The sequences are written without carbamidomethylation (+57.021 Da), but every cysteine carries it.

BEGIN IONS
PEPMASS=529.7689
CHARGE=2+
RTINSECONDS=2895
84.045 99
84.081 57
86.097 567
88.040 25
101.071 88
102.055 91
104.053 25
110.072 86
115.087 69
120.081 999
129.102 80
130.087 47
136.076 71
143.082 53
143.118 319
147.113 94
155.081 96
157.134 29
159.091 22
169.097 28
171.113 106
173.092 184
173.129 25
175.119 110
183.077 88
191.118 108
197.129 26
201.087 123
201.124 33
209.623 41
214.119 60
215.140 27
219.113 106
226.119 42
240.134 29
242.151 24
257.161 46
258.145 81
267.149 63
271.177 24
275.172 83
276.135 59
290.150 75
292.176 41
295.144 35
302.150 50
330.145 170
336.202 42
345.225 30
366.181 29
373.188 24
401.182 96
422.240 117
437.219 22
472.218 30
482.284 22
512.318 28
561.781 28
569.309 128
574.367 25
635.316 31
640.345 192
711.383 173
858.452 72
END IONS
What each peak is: 147.113 y(1) +K; 275.172 y(2) +Q; 422.240 y(3) +F; 569.309 y(4) +F; 640.345 y(5) +A; 711.383 y(6) +A; 858.452 y(7) +F; 201.087 b(2) +EA; 129.102 y(1)-H2O; 130.087 y(1)-NH3; 257.161 y(2)-H2O; 258.145 y(2)-NH3; 183.077 b(2)-H2O; 330.145 b(3)-H2O; 401.182 b(4)-H2O; 472.218 b(5)-H2O; 102.055 a(1); 173.092 a(2); 115.087 int(AA-CO); 143.082 int(AA); 191.118 int(AF-CO); 219.113 int(AF); 267.149 int(FF-CO); 276.135 int(FQ); 290.150 int(AFA); 295.144 int(FF); 366.181 int(AFF); 437.219 int(FAAF); 84.045 imm E-H2O; 84.081 imm K-NH3; 101.071 imm Q; 120.081 imm F
Best candidate: EAFAAFFQK (confidence 0.99)
Calculated mass: 1057.5233 Da; Share of listed intensity explained: 64%; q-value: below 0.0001; From protein: Enoyl-CoA hydratase (H16_A0464, Q0KEF7); Residues: 241-249; Neutral mass: 1057.523 Da; Residues whose order the peaks leave open: E1-A2

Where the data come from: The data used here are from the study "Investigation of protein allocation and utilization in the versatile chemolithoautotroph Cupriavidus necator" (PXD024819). Source species: Cupriavidus necator H16. Sample conditions: strain: H16 (DSM 428); genome: GCA_000009285.2; material: whole cells; setting: chemostat steady state; medium: minimal medium, ammonium limitation (fructose carbon source); dilution rate: 0.25 per hour. Digestion was done with trypsin. For these measurements the instrument was Q Exactive HF and fragmentation was done by HCD.